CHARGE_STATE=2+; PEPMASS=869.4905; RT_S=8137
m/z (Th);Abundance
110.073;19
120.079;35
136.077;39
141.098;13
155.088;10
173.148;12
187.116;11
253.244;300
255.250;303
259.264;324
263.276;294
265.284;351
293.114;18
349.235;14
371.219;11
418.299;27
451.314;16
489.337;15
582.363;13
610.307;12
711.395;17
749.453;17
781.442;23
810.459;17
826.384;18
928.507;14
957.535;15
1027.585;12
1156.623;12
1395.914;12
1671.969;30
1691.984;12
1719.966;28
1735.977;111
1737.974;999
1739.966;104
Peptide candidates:
  (+304.21)-IAYEFVEMK(+304.21) (0.90)
Mods: a TMTpro tag on the N-terminus and a TMTpro tag on K9; Formula: C69[13C]14H130N12[15N]4O21S; Calculated monoisotopic mass: 1736.9668 Da; Precursor error: -0.2 ppm; Intensity explained: 38%; Backbone bonds with an ion: 7 of 8; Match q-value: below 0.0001; From protein: Adenosine deaminase (Ada, G3HLR7); Residues: 82-90; Protein's organism: Cricetulus griseus; Residues the ladder does not order: Y3-E4
Peak labels:
1737.974 parent
136.077 imm Y
120.079 imm F
418.299 b1
781.442 b4
810.459 y4
711.395 y3
451.314 y1
957.535 y5
489.337 b2
928.507 b5
582.363 y2
1156.623 b7
1027.585 b6

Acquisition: Taxon: Cricetulus griseus. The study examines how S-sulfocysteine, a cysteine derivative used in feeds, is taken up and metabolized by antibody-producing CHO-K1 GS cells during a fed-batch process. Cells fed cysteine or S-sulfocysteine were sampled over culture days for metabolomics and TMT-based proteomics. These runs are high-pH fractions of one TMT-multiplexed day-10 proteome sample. Sample conditions: run type: fraction series; strain: CHO-K1 GS; material: cells; extract: tryptic peptides, high pH reversed-phase fraction; fraction: fraction 3. Digested with trypsin. The spectra were recorded on timsTOF Pro.